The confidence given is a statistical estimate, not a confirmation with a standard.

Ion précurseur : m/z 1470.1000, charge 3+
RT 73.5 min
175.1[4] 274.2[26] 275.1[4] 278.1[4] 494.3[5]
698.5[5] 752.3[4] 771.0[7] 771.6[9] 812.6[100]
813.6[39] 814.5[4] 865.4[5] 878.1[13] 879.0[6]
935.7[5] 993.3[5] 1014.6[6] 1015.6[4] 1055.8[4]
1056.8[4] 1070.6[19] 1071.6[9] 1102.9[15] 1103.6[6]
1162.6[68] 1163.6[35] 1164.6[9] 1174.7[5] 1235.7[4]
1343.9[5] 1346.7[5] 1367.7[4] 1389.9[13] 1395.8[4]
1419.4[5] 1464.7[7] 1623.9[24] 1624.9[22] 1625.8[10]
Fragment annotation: 175.1 y1, 274.2 y2, 1014.6 y9, 771.0 y14(2+), 878.1 y16(2+), 935.7 y17(2+), 1343.9 y35(3+), 494.3 b4, 752.3 b6, 865.4 b7, 993.3 b8, 1235.7 b10, 1346.7 b11-NH3, 1367.7 b23-H2O(2+), 1015.6 y9+i
Peptide call: KLHDEEIQELQAQIQEQHVQIDVDVSKPDLTAALRDVR at M+1
Confidence: possible, 55%
Competing matches: KLHDEEIQELQAQIQEQHVQ(+0.98)IDVDVSKPDLTAALRDVR (unlikely, 10%); KLHDEEIQELQAQIQ(+0.98)EQHVQIDVDVSKPDLTAALRDVR (unlikely, 5%); KLHDEEIQELQ(+0.98)AQIQEQHVQIDVDVSKPDLTAALRDVR (unlikely, 5%); none of these (unlikely, 25%)

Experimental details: The specimen is from Mus musculus. Sample details: strain: TX1072 female embryonic stem cell line or derived clone; material: embryonic stem cell nuclear extract; extract: anti-FLAG immunoprecipitation, on-bead digest. The enzyme used for digestion was trypsin. The spectra come from Orbitrap Fusion, and fragmentation was by HCD. Fragment masses are of low resolution, good to about 0.5 m/z.